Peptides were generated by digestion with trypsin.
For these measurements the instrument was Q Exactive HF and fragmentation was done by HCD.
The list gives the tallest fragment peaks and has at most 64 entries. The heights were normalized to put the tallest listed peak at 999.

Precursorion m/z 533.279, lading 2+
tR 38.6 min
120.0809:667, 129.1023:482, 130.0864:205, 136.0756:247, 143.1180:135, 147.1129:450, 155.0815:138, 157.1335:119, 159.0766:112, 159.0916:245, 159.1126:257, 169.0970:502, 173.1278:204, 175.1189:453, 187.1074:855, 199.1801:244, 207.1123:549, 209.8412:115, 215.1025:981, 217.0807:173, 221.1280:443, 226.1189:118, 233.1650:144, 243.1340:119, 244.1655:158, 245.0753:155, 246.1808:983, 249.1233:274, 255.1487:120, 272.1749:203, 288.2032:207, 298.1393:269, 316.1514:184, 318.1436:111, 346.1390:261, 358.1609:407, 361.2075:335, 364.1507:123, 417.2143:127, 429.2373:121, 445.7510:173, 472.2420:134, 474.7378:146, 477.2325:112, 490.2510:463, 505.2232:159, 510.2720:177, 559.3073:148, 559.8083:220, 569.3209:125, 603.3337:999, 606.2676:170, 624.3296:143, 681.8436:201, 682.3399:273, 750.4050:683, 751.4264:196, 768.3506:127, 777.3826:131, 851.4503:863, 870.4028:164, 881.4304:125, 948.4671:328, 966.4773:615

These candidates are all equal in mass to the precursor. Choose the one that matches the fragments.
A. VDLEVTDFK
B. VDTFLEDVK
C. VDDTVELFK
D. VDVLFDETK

Answer: B
Ion types: b and y; matched: 4 for A, 10 for B, 4 for C and 4 for D.

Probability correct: 99%
Annotation:
603.3337  y5
246.1808  y2
215.1025  b2
851.4503  y7
187.1074  a2
750.4050  y6
120.0809  imm F
966.4773  y8
129.1023  y1-H2O
490.2510  y4
147.1129  y1
221.1280  int TF-CO
358.1609  int LED
361.2075  y3
948.4671  y8-H2O
249.1233  int TF
298.1393  b3-H2O
346.1390  int DTF-H2O
130.0864  y1-NH3
316.1514  b3
217.0807  int DT
245.0753  int ED
474.7378  y8-H2O++
472.2420  y4-H2O
364.1507  int DTF
243.1340  int LE
477.2325  int DTFL